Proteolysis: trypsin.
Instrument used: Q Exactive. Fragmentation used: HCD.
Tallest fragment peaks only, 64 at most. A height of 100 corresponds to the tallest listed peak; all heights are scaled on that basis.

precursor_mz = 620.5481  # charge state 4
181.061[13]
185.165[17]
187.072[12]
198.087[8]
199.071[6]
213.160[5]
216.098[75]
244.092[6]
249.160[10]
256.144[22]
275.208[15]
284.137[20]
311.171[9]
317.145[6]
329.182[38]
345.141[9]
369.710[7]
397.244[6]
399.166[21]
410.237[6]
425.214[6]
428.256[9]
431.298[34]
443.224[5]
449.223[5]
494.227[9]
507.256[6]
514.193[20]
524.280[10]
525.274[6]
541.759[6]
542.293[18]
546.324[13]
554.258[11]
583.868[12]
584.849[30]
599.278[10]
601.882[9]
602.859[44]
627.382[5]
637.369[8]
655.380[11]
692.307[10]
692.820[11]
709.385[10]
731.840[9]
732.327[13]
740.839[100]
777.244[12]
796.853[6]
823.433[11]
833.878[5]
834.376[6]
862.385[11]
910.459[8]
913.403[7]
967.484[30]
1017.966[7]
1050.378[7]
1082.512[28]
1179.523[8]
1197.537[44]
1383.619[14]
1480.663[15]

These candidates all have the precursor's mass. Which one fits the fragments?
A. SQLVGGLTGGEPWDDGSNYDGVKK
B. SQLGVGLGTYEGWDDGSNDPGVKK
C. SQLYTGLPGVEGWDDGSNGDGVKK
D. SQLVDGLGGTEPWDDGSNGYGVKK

A fits best. Matched fragment ions of the b and y series: 23 for A, 7 for B, 6 for C and 5 for D.

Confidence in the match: very high
Identified fragments:
internal LV-CO: 185.165
internal GE: 187.072
b2-H2O+: 198.087
b2-NH3+: 199.071
internal LV: 213.160
b2+: 216.098
internal GGE: 244.092
internal PW-CO: 256.144
y2+: 275.208
internal PW: 284.137
b3-H2O+: 311.171
b3+: 329.182
internal TGGE: 345.141
internal PWD: 399.166
b4-H2O+: 410.237
b4+: 428.256
y4+: 431.298
y13+++: 494.227
internal PWDD: 514.193
b6-H2O+: 524.280
y10++: 541.759
b6+: 542.293
y5+: 546.324
y11++: 599.278
a7+: 627.382
b7-H2O+: 637.369
b7+: 655.380
y12++: 692.307
y6+: 709.385
y13-H2O++: 731.840
y13-NH3++: 732.327
y13++: 740.839
y14-NH3++: 796.853
y7+: 823.433
y15++: 833.878
y15++ M+1: 834.376
y16++: 862.385
y8+: 910.459
y9+: 967.484
y20-NH3++: 1017.966
y10+: 1082.512
y11-H2O+: 1179.523
y11+: 1197.537
y12+: 1383.619
y13+: 1480.663